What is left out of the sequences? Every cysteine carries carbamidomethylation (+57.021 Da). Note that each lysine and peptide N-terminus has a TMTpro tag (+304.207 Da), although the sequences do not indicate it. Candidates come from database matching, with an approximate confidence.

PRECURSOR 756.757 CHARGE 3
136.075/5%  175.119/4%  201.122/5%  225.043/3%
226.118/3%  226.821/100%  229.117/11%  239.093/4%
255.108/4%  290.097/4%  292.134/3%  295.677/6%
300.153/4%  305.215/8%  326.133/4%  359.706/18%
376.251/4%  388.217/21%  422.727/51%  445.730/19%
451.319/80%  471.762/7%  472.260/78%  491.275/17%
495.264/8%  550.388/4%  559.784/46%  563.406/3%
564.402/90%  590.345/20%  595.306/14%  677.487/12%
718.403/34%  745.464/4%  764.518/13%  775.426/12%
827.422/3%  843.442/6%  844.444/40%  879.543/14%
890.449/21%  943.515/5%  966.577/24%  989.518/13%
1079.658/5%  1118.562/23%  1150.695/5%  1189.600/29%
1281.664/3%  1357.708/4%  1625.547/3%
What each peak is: 201.122: IS internal; 229.117: VE internal; 290.097: SDS internal; 300.153: VEA internal; 305.215: intact tag; 376.251: b1; 451.319: y1; 491.275: b2; 564.402: y2; 590.345: b3; 677.487: y3; 718.403: b4; 764.518: y4; 775.426: b5; 879.543: y5; 890.449: b6; 966.577: y6; 989.518: b7; 1079.658: y7; 1118.562: b8; 1150.695: y8; 1189.600: b9
Candidates:
  ADVQGS[Formyl]VEAISDSLLK [strong]
Explained intensity: 49% | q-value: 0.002 | Neutral mass: 2267.249 Da | Order not fixed by the main ion series: none

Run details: Enzymatic digestion was performed using trypsin. Instrument = Orbitrap Fusion Lumos.